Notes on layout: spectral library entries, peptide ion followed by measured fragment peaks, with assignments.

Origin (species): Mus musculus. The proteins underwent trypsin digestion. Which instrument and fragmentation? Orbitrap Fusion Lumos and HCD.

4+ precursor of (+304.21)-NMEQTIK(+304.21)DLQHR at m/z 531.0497
101.071 ... 710 <imm. Q>
102.055 ... 1921 <imm. E>
104.053 ... 2133 <imm. M>
110.071 ... 916 <imm. H>
136.076 ... 986
175.119 ... 2035 <y_1+>
178.264 ... 1407
185.092 ... 1506
280.166 ... 836
305.215 ... 1875 <intact tag>
312.178 ... 942 <y_2+>
388.289 ... 1873
418.255 ... 720
419.258 ... 10000 <b_1+>
440.237 ... 1274 <y_3+>
445.274 ... 1052
451.320 ... 883
461.303 ... 758
522.306 ... 1376 <a_2+>
548.335 ... 893 <int(K(+304.21)D)>
550.298 ... 7588 <b_2+>
550.829 ... 5718 <y_6++>
553.321 ... 3120 <y_4+>
607.371 ... 3640 <y_7++>
632.356 ... 1649
651.349 ... 770 <a_3+>
657.896 ... 5420 <y_8++>
668.349 ... 2284 <y_5+>
679.341 ... 5264 <b_3+>
712.918 ... 893 <y_9-H2O++>
713.412 ... 1798 <y_9-NH3++>
721.924 ... 2489 <y_9++>
763.396 ... 2428
768.928 ... 925
807.400 ... 1332 <b_4+>
876.481 ... 1262
890.437 ... 710 <b_5-H2O+>
908.445 ... 880 <b_5+>
963.513 ... 1506
1159.667 ... 721
Est. probability: 99%

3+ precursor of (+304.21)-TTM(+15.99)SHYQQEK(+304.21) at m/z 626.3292
110.071 ... 1484 <imm. H>
178.258 ... 2634
185.092 ... 2708
213.087 ... 4990
230.170 ... 1702
256.093 ... 922
270.109 ... 4666
305.215 ... 1525 <intact tag>
325.151 ... 935
353.145 ... 2563
371.156 ... 2035
385.135 ... 1215
388.288 ... 1462
393.725 ... 745
425.725 ... 1938
439.720 ... 1036 <b_5++>
451.320 ... 10000 <y_1+>
475.264 ... 732
482.188 ... 1383
500.199 ... 1301
553.284 ... 705
566.347 ... 8154
580.364 ... 1151 <y_2+>
604.995 ... 1370 <precursor-CH4SO+++>
610.359 ... 1456
610.859 ... 1847
615.226 ... 1628
617.300 ... 1162
637.385 ... 8252
677.379 ... 996 <b_4-CH4SO+>
708.420 ... 1152 <y_3+>
752.411 ... 8096
801.291 ... 1198
836.480 ... 1098 <y_4+>
863.444 ... 1310
881.454 ... 4468
982.507 ... 905 <y_5-NH3+>
1039.522 ... 2737
1097.475 ... 826
1154.548 ... 2205
Est. probability: 99%

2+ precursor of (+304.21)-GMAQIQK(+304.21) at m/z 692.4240
110.071 ... 3061
178.259 ... 1054
230.170 ... 5838
232.177 ... 1652
285.120 ... 2253
305.214 ... 3988 <intact tag>
323.225 ... 2662
362.236 ... 2322 <b_1+>
388.288 ... 1753
392.247 ... 1539
451.320 ... 7160 <y_1+>
465.281 ... 1095 <a_2+>
493.277 ... 2959 <b_2+>
536.306 ... 1041
552.368 ... 1374
562.352 ... 1489 <y_2-NH3+>
564.314 ... 3464 <b_3+>
565.363 ... 1288
579.379 ... 5113 <y_2+>
664.380 ... 1443
683.902 ... 1155 <precursor-NH3++>
777.464 ... 1202 <a_5+>
805.457 ... 5249 <b_5+>
819.434 ... 1154
820.522 ... 1498 <y_4+>
848.497 ... 1293
891.560 ... 1950 <y_5+>
905.521 ... 1622
933.518 ... 3318 <b_6+>
951.532 ... 1115
992.552 ... 1291
1079.616 ... 1806
1154.658 ... 2070
1206.665 ... 1057
1208.665 ... 968
1209.670 ... 1083
1223.689 ... 10000
1225.699 ... 6387
1226.690 ... 7794
1229.704 ... 5084
Est. probability: 90%

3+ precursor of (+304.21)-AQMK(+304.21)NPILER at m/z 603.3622
175.119 ... 2576 <y_1+>
178.256 ... 404
230.170 ... 1520
305.215 ... 684 <intact tag>
360.757 ... 677
376.252 ... 756 <b_1+>
388.287 ... 413
417.246 ... 389 <y_3+>
451.320 ... 415
504.311 ... 767 <b_2+>
534.330 ... 929 <b_4++>
591.352 ... 2385 <b_5++>
627.384 ... 1252 <y_5+>
682.424 ... 415
696.420 ... 707 <b_7++>
716.918 ... 581 <y_9++>
741.425 ... 605 <y_6+>
752.435 ... 545
752.956 ... 461 <b_8++>
789.959 ... 1055
817.474 ... 747
818.468 ... 868
824.470 ... 1127
825.473 ... 1352
825.888 ... 562
825.976 ... 3557
826.479 ... 8394
826.981 ... 10000
840.476 ... 592
841.982 ... 450
1050.526 ... 403
1051.533 ... 494
1423.798 ... 412
1478.816 ... 400
1493.822 ... 1115
1495.829 ... 2806
1497.841 ... 2349
1499.836 ... 2619
1523.830 ... 604
1528.829 ... 489
Est. probability: 99%